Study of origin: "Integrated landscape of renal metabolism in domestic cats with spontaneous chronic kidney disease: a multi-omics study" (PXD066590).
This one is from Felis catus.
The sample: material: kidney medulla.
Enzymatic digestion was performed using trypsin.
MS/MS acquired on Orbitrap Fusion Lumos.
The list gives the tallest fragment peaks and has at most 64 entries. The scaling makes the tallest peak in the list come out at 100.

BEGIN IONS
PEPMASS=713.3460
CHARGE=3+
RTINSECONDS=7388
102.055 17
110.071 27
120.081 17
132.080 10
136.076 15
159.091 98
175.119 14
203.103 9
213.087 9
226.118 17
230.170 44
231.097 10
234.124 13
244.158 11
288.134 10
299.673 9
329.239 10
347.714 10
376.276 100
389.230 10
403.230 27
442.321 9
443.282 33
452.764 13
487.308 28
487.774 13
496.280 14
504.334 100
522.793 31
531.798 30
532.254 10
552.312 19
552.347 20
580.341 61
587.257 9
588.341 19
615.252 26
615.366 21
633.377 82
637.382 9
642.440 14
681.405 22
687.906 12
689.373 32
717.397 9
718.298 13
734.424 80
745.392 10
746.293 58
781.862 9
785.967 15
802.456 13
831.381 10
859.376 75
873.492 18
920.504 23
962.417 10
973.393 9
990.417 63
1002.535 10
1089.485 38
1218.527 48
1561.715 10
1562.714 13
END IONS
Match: NFTDHMLMVEWTEQK(tmt)
Estimated confidence: almost certain, 99%
Other candidates: none close
Modifications: a TMT 6/10/11-plex tag on K15
Formula: C92[13C]4H145N22[15N]O28S2
Calculated mass: 2137.0175 Da
Error: -0.6 ppm
Intensity explained: 65%
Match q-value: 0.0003
Species: Felis catus
Matched peaks: {"y1 +K(tmt)": 376.28, "y2 +Q": 504.33, "y3 +E": 633.38, "y4 +T": 734.42, "y5 +W": 920.50, "b5": 615.25, "b6 +M": 746.29, "b7 +L": 859.38, "b8 +M": 990.42, "b9 +V": 1089.49, "b10 +E": 1218.53, "y2-NH3": 487.31, "y2-NH3^2": 244.16, "y3-H2O": 615.37, "y4-NH3": 717.40, "b8-NH3": 973.39, "a2": 234.12, "a5": 587.26, "a6": 718.30, "a7": 831.38, "a8": 962.42, "int(TE-CO)": 203.10, "int(TE-H2O)": 213.09, "int(TE)": 231.10, "int(WT)": 288.13, "immonium E": 102.06, "immonium H": 110.07, "immonium F": 120.08, "immonium W": 159.09, "tag ion": 230.17}